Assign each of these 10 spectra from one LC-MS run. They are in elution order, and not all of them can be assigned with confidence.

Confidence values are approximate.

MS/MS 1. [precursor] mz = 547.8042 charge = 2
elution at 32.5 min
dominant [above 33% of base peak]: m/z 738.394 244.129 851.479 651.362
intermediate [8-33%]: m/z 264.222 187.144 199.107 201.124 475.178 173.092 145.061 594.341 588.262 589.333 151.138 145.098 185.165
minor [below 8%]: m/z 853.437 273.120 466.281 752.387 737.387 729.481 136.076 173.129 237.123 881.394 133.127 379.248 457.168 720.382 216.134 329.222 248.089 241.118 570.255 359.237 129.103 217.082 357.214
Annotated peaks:
* 151.138 = y1
* 264.222 = y2
* 379.248 = y3
* 466.281 = y4
* 594.341 = y6
* 651.362 = y7
* 738.394 = y8
* 851.479 = y9
* 145.061 = b2
* 244.129 = b3
* 357.214 = b4
* 133.127 = y1-18
* 720.382 = y8-18
* 216.134 = a3
* 329.222 = a4
* 173.129 = internal-IS-28
* 201.124 = internal-IS
* 273.120 = internal-SGGA
ID: SGVISGGASDLK[Label:2H(4)]
Probability: 99%
Calculated mass: 1093.5917 Da; Precursor mass error: +2.0 ppm

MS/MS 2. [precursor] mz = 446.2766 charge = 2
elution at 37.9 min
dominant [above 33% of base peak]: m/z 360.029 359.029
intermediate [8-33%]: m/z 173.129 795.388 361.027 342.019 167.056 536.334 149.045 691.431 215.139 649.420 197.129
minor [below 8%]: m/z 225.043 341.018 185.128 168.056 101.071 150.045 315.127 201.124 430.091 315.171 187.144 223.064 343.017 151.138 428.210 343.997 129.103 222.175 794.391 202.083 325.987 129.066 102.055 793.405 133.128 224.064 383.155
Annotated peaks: none made
ID: no confident match

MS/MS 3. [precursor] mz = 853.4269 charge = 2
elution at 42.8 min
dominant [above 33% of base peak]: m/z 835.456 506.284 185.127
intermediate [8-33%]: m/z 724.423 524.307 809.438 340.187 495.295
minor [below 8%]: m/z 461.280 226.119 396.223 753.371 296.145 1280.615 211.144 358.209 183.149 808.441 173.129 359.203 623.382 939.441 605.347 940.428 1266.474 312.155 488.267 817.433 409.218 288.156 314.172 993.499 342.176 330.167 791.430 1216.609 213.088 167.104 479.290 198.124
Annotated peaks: none made
ID: no reliable match

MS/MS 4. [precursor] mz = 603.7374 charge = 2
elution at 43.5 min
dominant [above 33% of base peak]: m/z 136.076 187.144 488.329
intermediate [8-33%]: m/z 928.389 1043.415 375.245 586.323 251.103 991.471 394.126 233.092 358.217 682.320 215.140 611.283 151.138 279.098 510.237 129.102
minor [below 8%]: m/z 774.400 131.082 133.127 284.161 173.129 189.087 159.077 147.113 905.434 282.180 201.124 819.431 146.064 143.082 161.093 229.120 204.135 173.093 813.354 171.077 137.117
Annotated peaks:
* 151.138 = y1
* 282.180 = y2
* 510.237 = y3
* 611.283 = y4
* 682.320 = y5
* 813.354 = y6
* 928.389 = y7
* 1043.415 = y8
* 279.098 = b2
* 394.126 = b3
* 133.127 = y1-18
* 251.103 = a2
* 173.093 = internal-AT
* 136.076 = imm Y
ID: YDDMATC[+125.0477]MK[+4.0251]
Probability: 90%

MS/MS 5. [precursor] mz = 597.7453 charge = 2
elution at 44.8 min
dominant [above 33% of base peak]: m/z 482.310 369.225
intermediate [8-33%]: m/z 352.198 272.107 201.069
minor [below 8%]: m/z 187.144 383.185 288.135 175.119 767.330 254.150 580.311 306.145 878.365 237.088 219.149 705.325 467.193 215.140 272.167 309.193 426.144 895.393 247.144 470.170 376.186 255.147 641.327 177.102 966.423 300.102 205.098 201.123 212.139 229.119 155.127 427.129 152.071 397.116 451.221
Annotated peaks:
* 155.127 = y1
* 383.185 = y2
* 767.330 = y5
* 895.393 = y6
* 966.423 = y7
* 300.102 = b2
* 878.365 = y6-17
* 201.069 = a1
* 272.107 = a2
ID: C[+125.0477]AQGC[+125.0477]VC[+125.0477]K[+8.0142]
Probability: 85%

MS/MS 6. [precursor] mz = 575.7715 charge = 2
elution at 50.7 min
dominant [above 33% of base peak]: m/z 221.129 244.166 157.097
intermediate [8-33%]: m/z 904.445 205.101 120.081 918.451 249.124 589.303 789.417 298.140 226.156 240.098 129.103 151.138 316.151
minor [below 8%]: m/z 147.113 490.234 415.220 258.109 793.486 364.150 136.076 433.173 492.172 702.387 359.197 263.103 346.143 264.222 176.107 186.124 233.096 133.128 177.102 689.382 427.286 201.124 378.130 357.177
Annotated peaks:
* 151.138 = y1
* 264.222 = y2
* 427.286 = y3
* 689.382 = y5
* 918.451 = y7
* 233.096 = b2
* 133.128 = y1-18
* 205.101 = a2
* 120.081 = imm F
* 136.076 = imm Y
ID: TMNDFDYLK[Label:2H(4)]
Probability: 80%

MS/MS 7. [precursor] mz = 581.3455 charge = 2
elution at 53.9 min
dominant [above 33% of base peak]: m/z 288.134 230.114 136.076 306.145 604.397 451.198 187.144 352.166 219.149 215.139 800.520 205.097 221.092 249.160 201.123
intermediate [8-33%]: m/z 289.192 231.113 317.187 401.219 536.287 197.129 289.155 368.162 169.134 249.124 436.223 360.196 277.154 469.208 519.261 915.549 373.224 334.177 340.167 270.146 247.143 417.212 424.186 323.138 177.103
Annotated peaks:
* 604.397 = y6
* 800.520 = y8
* 915.549 = y9
* 247.143 = b2
* 219.149 = a2
* 334.177 = a3
ID: VFDPVPVGVTK[Label:2H(4)]
Probability: 60%

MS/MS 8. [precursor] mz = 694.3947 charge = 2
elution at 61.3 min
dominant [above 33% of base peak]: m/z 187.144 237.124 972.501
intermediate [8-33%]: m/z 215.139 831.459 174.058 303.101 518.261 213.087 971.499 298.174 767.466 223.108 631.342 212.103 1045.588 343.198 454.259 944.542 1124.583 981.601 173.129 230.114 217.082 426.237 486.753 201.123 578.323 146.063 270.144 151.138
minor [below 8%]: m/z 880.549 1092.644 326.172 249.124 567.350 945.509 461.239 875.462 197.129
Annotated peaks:
* 151.138 = y1
* 298.174 = y2
* 461.239 = y3
* 518.261 = y4
* 631.342 = y5
* 831.459 = y7
* 944.542 = y8
* 1045.588 = y9
* 215.139 = b2
* 343.198 = b3
* 454.259 = y4-64
* 767.466 = y7-64
* 880.549 = y8-64
* 981.601 = y9-64
* 578.323 = y10-18^2
* 197.129 = b2-18
* 326.172 = b3-17
* 426.237 = b4-18
* 187.144 = a2
* 173.129 = internal-IS-28
* 201.123 = internal-IS
* 212.103 = internal-QT-18
* 230.114 = internal-QT
ID: TLQTISLLGYM[Oxidation]K[Label:2H(4)]
Probability: 99%
Calculated mass: 1386.7730 Da; Precursor mass error: +1.3 ppm

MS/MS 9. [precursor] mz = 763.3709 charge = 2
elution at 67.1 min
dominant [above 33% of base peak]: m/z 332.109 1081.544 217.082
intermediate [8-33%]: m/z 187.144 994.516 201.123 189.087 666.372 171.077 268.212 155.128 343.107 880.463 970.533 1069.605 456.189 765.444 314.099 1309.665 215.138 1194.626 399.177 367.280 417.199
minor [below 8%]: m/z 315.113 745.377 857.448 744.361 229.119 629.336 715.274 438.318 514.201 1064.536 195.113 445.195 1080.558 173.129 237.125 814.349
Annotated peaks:
* 155.128 = y1
* 268.212 = y2
* 367.280 = y3
* 438.318 = y4
* 666.372 = y5
* 765.444 = y6
* 880.463 = y7
* 994.516 = y8
* 1081.544 = y9
* 1194.626 = y10
* 1309.665 = y11
* 217.082 = b2
* 332.109 = b3
* 445.195 = b4
* 314.099 = b3-18
* 189.087 = a2
* 417.199 = a4
* 173.129 = internal-LS-28
* 201.123 = internal-LS
* 229.119 = internal-DL
* 514.201 = internal-DVC[+125.0477]A
ID: TDDLSNDVC[+125.0477]AVLK[+8.0142]
Probability: 90%

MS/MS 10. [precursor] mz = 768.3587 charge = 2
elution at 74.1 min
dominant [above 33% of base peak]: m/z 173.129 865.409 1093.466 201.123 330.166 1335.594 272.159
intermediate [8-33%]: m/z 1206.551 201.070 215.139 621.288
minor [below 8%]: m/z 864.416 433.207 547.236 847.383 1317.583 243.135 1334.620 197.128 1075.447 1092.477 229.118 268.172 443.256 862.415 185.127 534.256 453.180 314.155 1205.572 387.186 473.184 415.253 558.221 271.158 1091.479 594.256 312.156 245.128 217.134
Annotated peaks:
* 185.127 = y1
* 272.159 = y2
* 387.186 = y3
* 534.256 = y4
* 621.288 = y5
* 865.409 = y7
* 433.207 = y7^2
* 1093.466 = y8
* 547.236 = y8^2
* 1206.551 = y9
* 1335.594 = y10
* 201.123 = b2
* 330.166 = b3
* 1075.447 = y8-18
* 1317.583 = y10-18
* 312.156 = b3-18
* 173.129 = a2
* 215.139 = internal-EI-28
* 217.134 = internal-PF-28
* 229.118 = internal-VE
* 243.135 = internal-EI
* 245.128 = internal-PF
* 473.184 = internal-C[+125.0477]PF
* 594.256 = internal-PFSFD
ID: TVEIC[+125.0477]PFSFDSR[+10.0083]
Probability: 90%

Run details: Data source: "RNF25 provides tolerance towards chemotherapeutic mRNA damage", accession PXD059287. Organism(s): Homo sapiens. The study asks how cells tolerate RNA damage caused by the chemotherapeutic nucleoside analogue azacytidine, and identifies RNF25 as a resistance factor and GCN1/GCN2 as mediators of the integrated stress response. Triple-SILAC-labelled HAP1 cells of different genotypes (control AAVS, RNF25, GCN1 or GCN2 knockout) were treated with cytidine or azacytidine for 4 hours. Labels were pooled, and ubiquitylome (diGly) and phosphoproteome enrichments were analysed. Sample details: strain: HAP1; material: cells; dose: 5 µM; time: 4 hours; extract: diGly (ubiquitin remnant) peptide enrichment. Enzymatic digestion was performed using trypsin. The peptide ions were fragmented by HCD; the mass spectrometer was Q Exactive Plus.